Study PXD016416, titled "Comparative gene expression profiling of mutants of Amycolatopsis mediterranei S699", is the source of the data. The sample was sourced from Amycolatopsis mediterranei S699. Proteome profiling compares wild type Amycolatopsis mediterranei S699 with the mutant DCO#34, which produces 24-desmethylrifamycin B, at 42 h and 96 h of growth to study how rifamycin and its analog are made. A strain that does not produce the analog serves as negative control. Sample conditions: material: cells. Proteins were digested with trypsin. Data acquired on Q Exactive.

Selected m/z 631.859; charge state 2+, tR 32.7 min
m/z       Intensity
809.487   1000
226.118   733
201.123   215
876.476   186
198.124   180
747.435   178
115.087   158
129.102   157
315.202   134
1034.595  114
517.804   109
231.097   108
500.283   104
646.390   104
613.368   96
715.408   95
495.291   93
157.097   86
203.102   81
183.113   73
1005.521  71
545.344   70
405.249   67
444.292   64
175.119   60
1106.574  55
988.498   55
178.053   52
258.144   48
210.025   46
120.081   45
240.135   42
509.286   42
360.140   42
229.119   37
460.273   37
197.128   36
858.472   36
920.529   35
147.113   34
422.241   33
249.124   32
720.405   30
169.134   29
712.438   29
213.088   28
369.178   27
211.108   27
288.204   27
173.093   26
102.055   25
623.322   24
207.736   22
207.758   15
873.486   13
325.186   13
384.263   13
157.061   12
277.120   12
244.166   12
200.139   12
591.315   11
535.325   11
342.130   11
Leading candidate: EVPQPVIGQPAK, confident
Modified residues: none | Explained intensity: 44% | Cleavages seen: 7 of 11 | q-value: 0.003 | From protein: Beta-glucosidase (RAM_38915, A0A9R0P4S3) | Residues: 18-29 | Protein's organism: Amycolatopsis mediterranei | Measured neutral mass: 1261.703 Da | Cleavage: one end was not made by the enzyme | Stretches of unproven order: E1-V2, P3-Q4, G8-Q9, P10-A11
Annotation:
102.055 a1
129.102 y1-H2O
147.113 y1
200.139 y2-H2O
201.123 a2
211.108 b2-H2O
229.119 b2
315.202 y3
325.186 int VPQ
405.249 y8^2
422.241 int VPQP
495.291 int PVIGQ
500.283 y5
509.286 y10-NH3^2
517.804 y10^2
535.325 int PQPVI
613.368 y6
712.438 y7
809.487 y8
920.529 y9-NH3
1034.595 y10